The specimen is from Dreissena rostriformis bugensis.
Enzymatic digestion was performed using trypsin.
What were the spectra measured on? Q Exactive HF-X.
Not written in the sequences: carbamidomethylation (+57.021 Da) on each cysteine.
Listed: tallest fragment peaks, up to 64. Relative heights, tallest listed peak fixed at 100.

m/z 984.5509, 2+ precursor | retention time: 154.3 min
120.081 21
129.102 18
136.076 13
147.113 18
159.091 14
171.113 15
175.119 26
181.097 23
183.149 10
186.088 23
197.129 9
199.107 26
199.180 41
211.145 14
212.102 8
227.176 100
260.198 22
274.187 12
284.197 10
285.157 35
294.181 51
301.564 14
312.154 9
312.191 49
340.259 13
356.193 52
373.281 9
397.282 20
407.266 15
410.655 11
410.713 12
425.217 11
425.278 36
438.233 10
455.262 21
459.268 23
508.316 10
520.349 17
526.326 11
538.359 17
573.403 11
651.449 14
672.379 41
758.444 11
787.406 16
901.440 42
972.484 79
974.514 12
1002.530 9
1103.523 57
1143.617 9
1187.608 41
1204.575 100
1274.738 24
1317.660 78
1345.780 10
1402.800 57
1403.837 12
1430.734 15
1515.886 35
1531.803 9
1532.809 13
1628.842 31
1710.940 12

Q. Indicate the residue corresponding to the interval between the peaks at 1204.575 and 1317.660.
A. With a residue mass of 113.084, leucine or isoleucine (L/I) matches the gap of 113.085.

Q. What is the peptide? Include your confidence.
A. LLLPTILTMANDNVANVR, probability 99%

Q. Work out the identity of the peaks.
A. 227.18 [b2], 1204.58 [y11], 972.48 [y9], 1317.66 [y12], 1103.52 [y10], 294.18 [internal LPT-H2O], 312.19 [internal LPT], 901.44 [y8], 672.38 [y6], 199.18 [a2], 425.28 [internal LLPT], 285.16 [internal NVA], 1628.84 [y15], 175.12 [y1], 199.11 [internal PT], 186.09 [internal AN], 459.27 [y4], 181.10 [internal PT-H2O], 538.36 [b5], 520.35 [b5-H2O], 787.41 [y7], 1430.73 [y13], 171.11 [internal VA], 211.15 [internal LP], 651.45 [b6], 340.26 [b3], 1532.81 [y14 M+1], 274.19 [y2], 526.33 [internal PTILT], 183.15 [internal LP-CO], 1531.80 [y14]

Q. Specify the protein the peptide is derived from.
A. Phosphatase PP2A regulatory subunit A/Splicing factor 3B subunit 1-like HEAT repeat domain-containing protein (DPMN_058194, A0A9D4C1Q3, Dreissena polymorpha), residues 562 to 579.